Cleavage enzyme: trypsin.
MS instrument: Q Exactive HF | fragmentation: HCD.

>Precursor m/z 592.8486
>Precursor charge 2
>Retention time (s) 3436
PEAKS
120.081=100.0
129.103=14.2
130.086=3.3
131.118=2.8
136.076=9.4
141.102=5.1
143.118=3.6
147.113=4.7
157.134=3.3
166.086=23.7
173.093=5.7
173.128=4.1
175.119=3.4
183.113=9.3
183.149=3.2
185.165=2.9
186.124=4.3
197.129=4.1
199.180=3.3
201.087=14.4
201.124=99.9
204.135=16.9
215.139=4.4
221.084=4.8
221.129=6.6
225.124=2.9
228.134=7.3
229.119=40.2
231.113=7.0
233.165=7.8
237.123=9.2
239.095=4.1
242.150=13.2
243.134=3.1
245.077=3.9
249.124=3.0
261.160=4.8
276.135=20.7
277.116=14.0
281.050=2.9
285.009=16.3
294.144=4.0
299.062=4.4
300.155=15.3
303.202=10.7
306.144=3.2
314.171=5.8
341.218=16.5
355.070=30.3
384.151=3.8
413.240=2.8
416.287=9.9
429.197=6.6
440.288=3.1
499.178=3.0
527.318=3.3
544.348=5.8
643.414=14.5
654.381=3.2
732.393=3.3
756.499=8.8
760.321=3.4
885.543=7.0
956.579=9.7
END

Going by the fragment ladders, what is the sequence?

Precursor m/z 592.8486 at 2+ works out to 1183.683 Da neutral mass.

For the y series, read from the C-terminus and start from water plus a proton (19.018):
y1 147.113: +128.095 = K
y2 204.135: +57.022 = G
y3 303.202: +99.067 = V
y4 416.287: +113.085 = L/I
y5 544.348: +128.061 = Q
y6 643.414: +99.066 = V
y7 756.499: +113.085 = L/I
y8 885.543: +129.044 = E
y9 956.579: +71.036 = A
Delta (MH+ - last y): 228.11 = possibly D + L/I, or E + V, or M + P (order not shown)

b ladder as read from the N-terminus, with a proton (1.007) as the base:
b2 229.119: +228.112 = possibly D + L/I, or E + V, or M + P (order not shown)
b3 300.155: +71.036 = A
b4 429.197: +129.042 = E

The steps fix [gap 228.112]AELVQLVGK, where a mass stands for residues that they leave open. L = Leu or Ile.

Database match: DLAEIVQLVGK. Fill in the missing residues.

228.112 Da is DL, whose residues add up to 228.111.
Its calculated mass is 1183.681 Da, and the precursor gives 1183.683.

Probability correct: 99%
What each peak is:
y1-H2O+	129.103
y1-NH3+	130.086
y1+	147.113
y2-H2O+	186.124
a2+	201.124
y2+	204.135
b2+	229.119
b3+	300.155
y3+	303.202
internal LAE	314.171
internal IVQ	341.218
internal AEIV	413.240
y4+	416.287
b4+	429.197
internal VQLV	440.288
y5-NH3+	527.318
y5+	544.348
y6+	643.414
y7+	756.499
y8+	885.543
y9+	956.579